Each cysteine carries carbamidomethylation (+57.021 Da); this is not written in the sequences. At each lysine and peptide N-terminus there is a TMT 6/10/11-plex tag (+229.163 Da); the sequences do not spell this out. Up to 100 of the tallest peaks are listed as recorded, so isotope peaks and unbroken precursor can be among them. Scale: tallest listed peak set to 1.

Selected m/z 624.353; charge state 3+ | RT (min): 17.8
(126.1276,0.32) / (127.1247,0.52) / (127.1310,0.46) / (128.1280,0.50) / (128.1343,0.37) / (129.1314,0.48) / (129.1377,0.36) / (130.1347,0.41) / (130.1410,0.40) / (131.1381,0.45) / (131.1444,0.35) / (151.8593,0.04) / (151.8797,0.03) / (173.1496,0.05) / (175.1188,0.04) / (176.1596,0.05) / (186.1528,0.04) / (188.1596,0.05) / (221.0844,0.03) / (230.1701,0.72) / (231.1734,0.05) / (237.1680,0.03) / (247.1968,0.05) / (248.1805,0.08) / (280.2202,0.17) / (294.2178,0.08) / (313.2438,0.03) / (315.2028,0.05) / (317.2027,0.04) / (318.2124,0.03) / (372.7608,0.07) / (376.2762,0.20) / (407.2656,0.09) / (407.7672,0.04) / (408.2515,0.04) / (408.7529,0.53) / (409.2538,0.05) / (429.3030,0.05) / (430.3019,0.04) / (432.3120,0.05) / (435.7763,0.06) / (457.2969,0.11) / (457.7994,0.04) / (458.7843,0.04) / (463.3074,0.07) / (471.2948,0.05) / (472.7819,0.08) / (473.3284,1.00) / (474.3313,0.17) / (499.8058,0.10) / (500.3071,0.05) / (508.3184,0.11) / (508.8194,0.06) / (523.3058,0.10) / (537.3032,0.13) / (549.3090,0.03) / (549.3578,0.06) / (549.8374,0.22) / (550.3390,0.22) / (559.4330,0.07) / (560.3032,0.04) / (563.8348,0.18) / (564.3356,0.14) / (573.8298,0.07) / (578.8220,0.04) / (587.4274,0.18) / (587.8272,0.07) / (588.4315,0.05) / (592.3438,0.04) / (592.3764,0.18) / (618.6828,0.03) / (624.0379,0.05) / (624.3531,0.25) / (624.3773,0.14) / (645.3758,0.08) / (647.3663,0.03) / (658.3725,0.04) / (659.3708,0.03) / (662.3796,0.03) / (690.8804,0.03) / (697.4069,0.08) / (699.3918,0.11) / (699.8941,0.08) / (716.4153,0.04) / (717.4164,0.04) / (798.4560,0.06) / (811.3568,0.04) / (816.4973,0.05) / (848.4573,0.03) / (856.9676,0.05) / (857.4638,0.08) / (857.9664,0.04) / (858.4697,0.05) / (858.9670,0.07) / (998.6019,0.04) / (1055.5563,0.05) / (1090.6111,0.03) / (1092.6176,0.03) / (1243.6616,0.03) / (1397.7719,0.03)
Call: KNDQETFSSK
Estimated probability: 99%
PTMs: only the fixed ones
Calculated monoisotopic mass: 1870.0405 Da
Intensity explained: 59%
Bonds covered: 8 of 9
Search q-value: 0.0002
From protein: EF-hand calcium binding domain 7 (Efcab7, A0A8I5Y0R4)
Location: 218-227
Organism: Rattus norvegicus
Precursor neutral mass: 1870.037 Da
Interpreted peaks: 376.2762 -> y1+, 463.3074 -> y2+, 550.3390 -> y3+, 697.4069 -> y4+, 798.4560 -> y5+, 1055.5563 -> y7+, 587.4274 -> b1+, 294.2178 -> b1++, 816.4973 -> b3+, 408.7529 -> b3++, 472.7819 -> b4++, 537.3032 -> b5++, 587.8272 -> b6++, 578.8220 -> b6-H2O++, 559.4330 -> a1+, 618.6828 -> precursor-NH3+++, 624.3531 -> precursor+++, 230.1701 -> tag ion, 126.1276 -> reporter ion, 127.1247 -> reporter ion, 127.1310 -> reporter ion, 128.1280 -> reporter ion, 128.1343 -> reporter ion, 129.1314 -> reporter ion, 129.1377 -> reporter ion, 130.1347 -> reporter ion, 130.1410 -> reporter ion, 131.1381 -> reporter ion, 131.1444 -> reporter ion, 231.1734 -> tag ion isotope, 409.2538 -> b3++ isotope, 588.4315 -> b1+ isotope

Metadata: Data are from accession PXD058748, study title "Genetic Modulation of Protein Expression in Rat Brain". Sample source (organism): Rattus norvegicus. Conditions of this sample: material: whole brain. The peptides come from proteins digested with trypsin. Instrument: Orbitrap Fusion (fragmentation by HCD).